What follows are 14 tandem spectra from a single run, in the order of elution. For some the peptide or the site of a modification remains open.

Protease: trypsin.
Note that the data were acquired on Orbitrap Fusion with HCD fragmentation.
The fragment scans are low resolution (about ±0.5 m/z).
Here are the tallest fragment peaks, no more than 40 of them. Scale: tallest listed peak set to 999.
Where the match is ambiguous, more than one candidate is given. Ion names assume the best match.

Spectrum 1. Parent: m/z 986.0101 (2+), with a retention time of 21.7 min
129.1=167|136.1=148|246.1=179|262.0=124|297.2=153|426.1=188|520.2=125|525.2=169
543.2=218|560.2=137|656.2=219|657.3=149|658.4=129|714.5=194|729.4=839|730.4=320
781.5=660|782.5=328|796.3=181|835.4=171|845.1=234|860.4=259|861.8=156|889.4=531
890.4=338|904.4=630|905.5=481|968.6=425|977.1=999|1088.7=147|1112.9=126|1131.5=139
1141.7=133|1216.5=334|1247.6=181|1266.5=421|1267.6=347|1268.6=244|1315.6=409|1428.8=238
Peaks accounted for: 860.4 [y7]; 1088.7 [y9 +ID]; 1216.5 [y10 +Q]; 1315.6 [y11 +V]; 1428.8 [y12 +I]; 543.2 [b5]; 656.2 [b6 +I]; 129.1 [y1-H2O]; 297.2 [b3-H2O]; 426.1 [b4-H2O]; 525.2 [b5-H2O]; 977.1 [precursor-H2O++]
Putative peptide: EGQEVIVQIDKEERGNK - 90%
Theoretical neutral mass: 1970.0069 Da
Observed mass: 1970.006 Da
Stretches of unproven order: E1-V5, I9-D10, K11-K17

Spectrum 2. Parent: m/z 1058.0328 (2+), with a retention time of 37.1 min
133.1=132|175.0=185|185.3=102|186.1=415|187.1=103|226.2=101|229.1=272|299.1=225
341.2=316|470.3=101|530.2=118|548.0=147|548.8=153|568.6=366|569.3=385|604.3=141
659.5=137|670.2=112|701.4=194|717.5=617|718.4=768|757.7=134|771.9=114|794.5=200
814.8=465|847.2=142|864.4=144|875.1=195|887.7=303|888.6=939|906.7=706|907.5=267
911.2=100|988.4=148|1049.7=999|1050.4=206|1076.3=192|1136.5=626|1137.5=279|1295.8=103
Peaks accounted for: 175.0 [y1 +R]; 530.2 [y5]; 847.2 [y8 +STE]; 887.7 [y16++]; 341.2 [b3 +RIA]; 470.3 [b4 +E]; 229.1 [y2-NH3]; 659.5 [y6 or y12++]
Putative peptide: RIAEAAWQVNESTENIGAR - 90%
Theoretical neutral mass: 2114.0505 Da
Observed mass: 2114.051 Da
Stretches of unproven order: R1-A3, A5-E11, S12-E14, N15-A18

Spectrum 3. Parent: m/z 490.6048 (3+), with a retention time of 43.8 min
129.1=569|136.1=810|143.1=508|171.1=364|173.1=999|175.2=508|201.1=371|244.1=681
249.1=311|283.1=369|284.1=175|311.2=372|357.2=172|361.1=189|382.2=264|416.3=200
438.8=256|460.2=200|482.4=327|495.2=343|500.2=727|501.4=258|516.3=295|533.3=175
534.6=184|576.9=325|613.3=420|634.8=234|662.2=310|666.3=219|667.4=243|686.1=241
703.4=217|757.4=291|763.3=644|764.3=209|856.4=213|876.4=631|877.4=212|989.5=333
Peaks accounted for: 175.2 [y1 +R]; 533.3 [y4 +EKT]; 662.2 [y5 +E]; 763.3 [y6 +T]; 382.2 [y6++]; 876.4 [y7 +L]; 438.8 [y7++]; 989.5 [y8 +I]; 495.2 [y8++]; 576.9 [y9++ +Y]; 686.1 [y11++ +AF]; 171.1 [b2 +VA]; 516.3 [y4-NH3]; 460.2 [b8-H2O++]; 143.1 [a2]; 136.1 [immonium Y]; 764.3 [y6 M+1]; 877.4 [y7 M+1]
Putative peptide: VAFYILTEEKTR - 99%
Theoretical neutral mass: 1468.7926 Da
Observed mass: 1468.793 Da
Stretches of unproven order: E9-T11

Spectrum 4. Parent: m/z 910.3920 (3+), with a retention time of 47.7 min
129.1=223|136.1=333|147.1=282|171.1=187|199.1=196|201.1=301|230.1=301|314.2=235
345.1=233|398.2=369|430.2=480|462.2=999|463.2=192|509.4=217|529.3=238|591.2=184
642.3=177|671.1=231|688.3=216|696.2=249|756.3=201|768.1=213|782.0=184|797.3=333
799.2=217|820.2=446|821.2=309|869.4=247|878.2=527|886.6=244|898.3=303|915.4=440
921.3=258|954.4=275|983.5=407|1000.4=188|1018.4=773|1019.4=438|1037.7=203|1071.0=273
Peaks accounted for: 147.1 [y1 +K]; 462.2 [y4 +PAM[Oxidation]]; 591.2 [y5 +E]; 820.2 [y8 +GTA]; 921.3 [y9 +T]; 1018.4 [y10 +P]; 688.3 [b6]; 915.4 [b8 +QV]; 129.1 [y1-H2O]; 1000.4 [y10-H2O]; 671.1 [b6-NH3]; 898.3 [b8-NH3]; 799.2 [b7-NH3 or b14++]; 136.1 [immonium Y]; 463.2 [y4 M+1]; 1019.4 [y10 M+1]
Putative peptide: TGDNNWQVYTQDSSDPTGTAEPAM[Oxidation]K - 90%
Theoretical neutral mass: 2728.1559 Da
Observed mass: 2728.154 Da
Stretches of unproven order: T1-W6, Q7-V8, Y9-D15, G18-A20, P22-M24

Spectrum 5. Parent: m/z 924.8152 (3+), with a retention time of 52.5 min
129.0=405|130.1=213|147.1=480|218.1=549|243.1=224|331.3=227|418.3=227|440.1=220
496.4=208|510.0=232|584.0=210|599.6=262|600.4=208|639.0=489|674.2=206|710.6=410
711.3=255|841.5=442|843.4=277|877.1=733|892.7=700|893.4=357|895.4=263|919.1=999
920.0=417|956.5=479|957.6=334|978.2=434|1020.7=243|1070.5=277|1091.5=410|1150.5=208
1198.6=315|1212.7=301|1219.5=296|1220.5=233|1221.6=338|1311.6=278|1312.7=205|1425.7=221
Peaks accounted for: 147.1 [y1 +K]; 218.1 [y2 +A]; 331.3 [y3 +I]; 418.3 [y4 +S]; 978.2 [y9]; 1091.5 [y10 +I]; 1219.5 [y11 +Q]; 674.2 [y12++ +K]; 843.4 [b7]; 956.5 [b8 +L]; 1070.5 [b9 +N]; 1198.6 [b10 +Q]; 1311.6 [b11 +L]; 1425.7 [b12 +N]; 841.5 [b14++ +KQ]; 1221.6 [b21++]; 129.0 [y1-H2O]; 1212.7 [b21-H2O++]; 919.1 [precursor-H2O+++]; 957.6 [b8 M+1]; 1220.5 [y11 M+1]; 1312.7 [b11 M+1]
Putative peptide: LRETQNTLNQLNKQIDEMNASIAK - 99%
Theoretical neutral mass: 2771.4236 Da
Observed mass: 2771.424 Da
Stretches of unproven order: L1-T7, D16-A20

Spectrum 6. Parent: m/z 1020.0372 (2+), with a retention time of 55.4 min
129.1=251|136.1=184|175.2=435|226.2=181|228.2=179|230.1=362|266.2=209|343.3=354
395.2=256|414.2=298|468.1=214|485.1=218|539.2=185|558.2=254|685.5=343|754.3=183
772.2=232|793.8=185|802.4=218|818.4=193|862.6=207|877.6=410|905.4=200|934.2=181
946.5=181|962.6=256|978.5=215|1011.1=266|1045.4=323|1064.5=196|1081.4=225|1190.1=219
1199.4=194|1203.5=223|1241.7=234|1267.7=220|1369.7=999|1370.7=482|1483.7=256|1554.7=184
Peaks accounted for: 175.2 [y1 +R]; 558.2 [y5]; 818.4 [y7 +EM]; 946.5 [y8 +K]; 1045.4 [y9 +V]; 1369.7 [y12 +PQV]; 685.5 [y12++]; 1483.7 [y13 +N]; 1554.7 [y14 +A]; 905.4 [y17++ +LAA]; 962.6 [y18++ +N]; 230.1 [b2 +DN]; 343.3 [b3 +L]; 414.2 [b4 +A]; 485.1 [b5 +A]; 468.1 [b5-NH3]; 539.2 [b6-NH3]; 877.6 [b9-H2O]; 1203.5 [b12-H2O]; 1011.1 [precursor-H2O++]; 1370.7 [y12 M+1]
Putative peptide: DNLAAANPQVVKEMQGVVR - 99%
Theoretical neutral mass: 2038.0630 Da
Observed mass: 2038.060 Da
Stretches of unproven order: P8-V10, E13-M14, Q15-V18

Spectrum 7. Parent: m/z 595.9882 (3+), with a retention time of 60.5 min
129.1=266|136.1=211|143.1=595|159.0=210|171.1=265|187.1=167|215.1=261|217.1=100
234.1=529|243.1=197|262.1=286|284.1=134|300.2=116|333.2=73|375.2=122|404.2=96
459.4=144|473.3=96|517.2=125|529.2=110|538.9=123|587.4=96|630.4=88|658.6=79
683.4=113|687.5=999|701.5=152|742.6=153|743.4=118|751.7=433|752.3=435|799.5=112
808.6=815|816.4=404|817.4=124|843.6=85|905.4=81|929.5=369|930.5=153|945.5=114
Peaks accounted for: 262.1 [y2 +DK]; 630.4 [y6]; 701.5 [y7 +A]; 752.3 [y14++]; 808.6 [y15++ +I]; 171.1 [b2 +AV]; 284.1 [b3 +I]; 129.1 [y1-H2O]; 799.5 [y15-H2O++]; 143.1 [a2]; 587.4 [a6]
Putative peptide: AVIFALPFEPAAEAPDK - 80%
Observed mass: 1784.943 Da

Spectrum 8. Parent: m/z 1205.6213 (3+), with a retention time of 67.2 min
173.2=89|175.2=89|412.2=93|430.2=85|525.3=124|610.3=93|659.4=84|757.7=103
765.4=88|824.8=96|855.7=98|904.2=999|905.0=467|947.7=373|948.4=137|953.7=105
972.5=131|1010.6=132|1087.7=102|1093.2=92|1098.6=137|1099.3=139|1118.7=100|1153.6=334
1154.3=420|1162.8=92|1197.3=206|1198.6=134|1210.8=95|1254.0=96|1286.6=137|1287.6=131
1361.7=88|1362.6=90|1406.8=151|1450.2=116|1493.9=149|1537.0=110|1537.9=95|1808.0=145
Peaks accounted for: 175.2 [y1 +R]; 972.5 [y9]; 757.7 [y15++]; 904.2 [y18++ +PPV]; 1010.6 [y20++ +NV]; 1153.6 [y23++ +ATN]; 1254.0 [y25++ +SI]; 1450.2 [y29++]; 1537.0 [y31++ +SS]; 525.3 [b6-H2O]; 1362.6 [b15-H2O]; 1361.7 [b29-H2O++]; 173.2 [a2]; 412.2 [b5-H2O or y4-H2O]; 430.2 [b5 or y4]; 855.7 [b18++ or y17++]; 953.7 [y19++ or b20++]
Putative peptide: TVGTALSSSGM[Oxidation]TSIATNNVPPVSSAAPKPTSWAAIAR - 90%
Theoretical neutral mass: 3613.8410 Da
Species: Mus musculus
Observed mass: 3613.842 Da
Stretches of unproven order: T1-L6, S9-T12, S13-I14, A15-N17, N18-V19, P20-V22, S23-K28, P29-A36

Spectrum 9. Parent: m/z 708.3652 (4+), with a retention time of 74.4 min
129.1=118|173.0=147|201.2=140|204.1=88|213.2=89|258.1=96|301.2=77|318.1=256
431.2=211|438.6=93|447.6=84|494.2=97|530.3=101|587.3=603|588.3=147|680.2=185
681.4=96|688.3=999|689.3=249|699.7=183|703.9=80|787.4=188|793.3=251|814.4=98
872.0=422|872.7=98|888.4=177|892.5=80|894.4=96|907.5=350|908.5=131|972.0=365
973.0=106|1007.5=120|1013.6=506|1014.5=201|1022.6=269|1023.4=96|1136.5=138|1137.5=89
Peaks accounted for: 204.1 [y2 +GK]; 318.1 [y3 +N]; 431.2 [y4 +I]; 530.3 [y5 +V]; 587.3 [y6 +G]; 688.3 [y7 +T]; 787.4 [y8 +V]; 888.4 [y9 +T]; 494.2 [b4]; 680.2 [b5 +W]; 793.3 [b6 +I]; 894.4 [b7 +T]; 447.6 [b7++]; 1007.5 [b8 +L]; 1136.5 [b9 +E]; 814.4 [b13++]; 872.0 [b14++ +D]; 907.5 [b15++ +A]; 972.0 [b16++ +E]; 1022.6 [b17++ +T]; 301.2 [y3-NH3]; 1013.6 [b17-H2O++]; 129.1 [a1 or y1-H2O]; 703.9 [precursor-H2O++++]; 588.3 [y6 M+1]; 681.4 [b5 M+1]; 689.3 [y7 M+1]; 1137.5 [b9 M+1]
Putative peptide: RHEAWITLEKAYEDAETVTGVINGK - 99%
Theoretical neutral mass: 2829.4297 Da
Observed mass: 2829.432 Da
Stretches of unproven order: R1-A4, K10-E13, G24-K25

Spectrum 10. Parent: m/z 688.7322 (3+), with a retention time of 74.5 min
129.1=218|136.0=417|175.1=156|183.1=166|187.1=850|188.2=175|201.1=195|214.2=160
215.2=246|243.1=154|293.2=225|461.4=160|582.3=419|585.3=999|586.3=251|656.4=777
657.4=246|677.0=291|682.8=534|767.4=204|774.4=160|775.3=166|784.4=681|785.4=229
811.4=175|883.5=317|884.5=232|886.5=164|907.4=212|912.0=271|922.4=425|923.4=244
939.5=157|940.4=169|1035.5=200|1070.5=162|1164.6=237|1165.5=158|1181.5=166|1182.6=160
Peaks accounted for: 175.1 [y1 +R]; 585.3 [y5]; 293.2 [y5++]; 656.4 [y6 +A]; 784.4 [y7 +Q]; 883.5 [y8 +V]; 912.0 [y16++]; 939.5 [b8]; 1181.5 [b10 +IE]; 767.4 [y7-NH3]; 922.4 [b8-NH3]; 1035.5 [b9-NH3]; 1164.6 [b10-NH3]; 582.3 [b10-H2O++]; 214.2 [a2]; 774.4 [y14-NH3++ or y14-H2O++]; 682.8 [precursor-H2O+++]; 586.3 [y5 M+1]; 657.4 [y6 M+1]; 785.4 [y7 M+1]; 923.4 [b8-NH3 M+1]; 1165.5 [b10-NH3 M+1]
Putative peptide: QLEERLGLIEVQAPILSR - 90%
Theoretical neutral mass: 2063.1739 Da
Observed mass: 2063.175 Da
Stretches of unproven order: Q1-L2, E3-L8, I9-E10, P14-S17

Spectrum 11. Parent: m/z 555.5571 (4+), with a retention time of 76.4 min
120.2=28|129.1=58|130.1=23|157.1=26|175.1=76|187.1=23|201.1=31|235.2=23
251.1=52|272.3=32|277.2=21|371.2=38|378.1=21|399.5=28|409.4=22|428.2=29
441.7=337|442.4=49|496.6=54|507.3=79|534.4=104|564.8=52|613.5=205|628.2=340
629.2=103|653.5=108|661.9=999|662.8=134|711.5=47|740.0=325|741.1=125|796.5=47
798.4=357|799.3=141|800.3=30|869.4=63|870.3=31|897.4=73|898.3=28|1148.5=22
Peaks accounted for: 175.1 [y1 +R]; 272.3 [y4++ +VLR]; 507.3 [y8++]; 564.8 [y9++ +D]; 613.5 [y10++ +P]; 661.9 [y11++ +P]; 441.7 [y11+++]; 711.5 [y12++ +V]; 740.0 [y13++ +G]; 796.5 [y14++ +L]; 428.2 [b4]; 628.2 [b6 +EA]; 371.2 [b7++ +L]; 798.4 [b8 +G]; 897.4 [b9 +V]; 653.5 [y11-NH3++]; 129.1 [a1]; 869.4 [a9]; 629.2 [b6 M+1]; 799.3 [b8 M+1]; 898.3 [b9 M+1]
Putative peptide: RAEAEALGVPPDLIEDVLRR - 99%
Theoretical neutral mass: 2218.2070 Da
Observed mass: 2218.199 Da
Stretches of unproven order: R1-A4, E5-A6, L13-D16, V17-R19

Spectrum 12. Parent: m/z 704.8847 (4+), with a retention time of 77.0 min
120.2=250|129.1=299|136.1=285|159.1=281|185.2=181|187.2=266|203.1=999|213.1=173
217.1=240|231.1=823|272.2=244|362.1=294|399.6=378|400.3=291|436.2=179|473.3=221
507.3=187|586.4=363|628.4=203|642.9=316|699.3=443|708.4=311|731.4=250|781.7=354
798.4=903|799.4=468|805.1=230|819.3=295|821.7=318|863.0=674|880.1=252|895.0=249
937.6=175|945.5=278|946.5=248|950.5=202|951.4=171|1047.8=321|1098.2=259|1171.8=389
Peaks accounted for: 798.4 [y7]; 945.5 [y8 +F]; 473.3 [y8++]; 1047.8 [y18++]; 1098.2 [y19++ +T]; 781.7 [y20+++ +F]; 863.0 [y22+++ +ML]; 231.1 [b2 +MV]; 362.1 [b3 +M]; 880.1 [b15++]; 129.1 [y1-H2O]; 213.1 [b2-H2O]; 203.1 [a2]; 586.4 [y10++ or y15+++]; 819.3 [b7-H2O or y21+++]; 1171.8 [y20++ or y10]; 799.4 [y7 M+1]
Putative peptide: MVMLFTNSHTIRDVILFPAMRPVK - 90%
Theoretical neutral mass: 2815.5063 Da
Observed mass: 2815.510 Da
Stretches of unproven order: M1-V2, N7-I15, P18-K24

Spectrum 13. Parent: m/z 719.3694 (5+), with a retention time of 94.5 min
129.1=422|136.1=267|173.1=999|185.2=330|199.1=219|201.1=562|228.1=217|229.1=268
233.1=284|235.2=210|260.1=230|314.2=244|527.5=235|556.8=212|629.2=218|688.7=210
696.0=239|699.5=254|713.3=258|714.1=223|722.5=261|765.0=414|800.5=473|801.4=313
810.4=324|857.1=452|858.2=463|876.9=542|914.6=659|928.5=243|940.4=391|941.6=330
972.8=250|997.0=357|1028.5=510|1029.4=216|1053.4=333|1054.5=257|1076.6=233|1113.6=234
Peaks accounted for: 765.0 [y13++]; 800.5 [y14++ +A]; 857.1 [y15++ +L]; 914.6 [y16++ +D]; 1028.5 [y18++ +NL]; 928.5 [y24+++]; 201.1 [b2 +SL]; 314.2 [b3 +I]; 940.4 [b9]; 1053.4 [b10 +I]; 527.5 [b10++]; 713.3 [b13++ +MQL]; 129.1 [y1-H2O]; 173.1 [a2]; 1054.5 [b10 M+1]
Putative peptide: SLIAGHMTEIMQLLNLDLADDSLM[Oxidation]ETPHRIAK - 90%
Theoretical neutral mass: 3591.8099 Da
Observed mass: 3591.811 Da
Stretches of unproven order: S1-L2, A4-T8, M11-L13, N15-L16, D20-K32

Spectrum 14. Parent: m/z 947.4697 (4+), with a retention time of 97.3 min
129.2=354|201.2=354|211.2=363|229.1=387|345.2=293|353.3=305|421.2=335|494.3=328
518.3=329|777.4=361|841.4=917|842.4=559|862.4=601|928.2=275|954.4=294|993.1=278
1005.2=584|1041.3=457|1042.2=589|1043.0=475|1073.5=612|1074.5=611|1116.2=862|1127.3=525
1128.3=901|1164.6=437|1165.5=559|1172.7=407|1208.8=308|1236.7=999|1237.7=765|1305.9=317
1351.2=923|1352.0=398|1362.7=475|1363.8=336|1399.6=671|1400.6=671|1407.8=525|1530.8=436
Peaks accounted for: 777.4 [y7]; 1116.2 [y20++]; 1172.7 [y21++ +L]; 1351.2 [y24++ +DLE]; 1407.8 [y25++ +I]; 1530.8 [y27++ +DM]; 129.2 [y1-H2O]; 954.4 [y17-H2O++]
Putative peptide: AAIDSGLVDMIDLELFTGDDQVKETVAYAHAHDVK - 90%
Theoretical neutral mass: 3785.8458 Da
Observed mass: 3785.850 Da
Stretches of unproven order: A1-V8, D9-M10, D12-E14, F16-Y28, A29-K35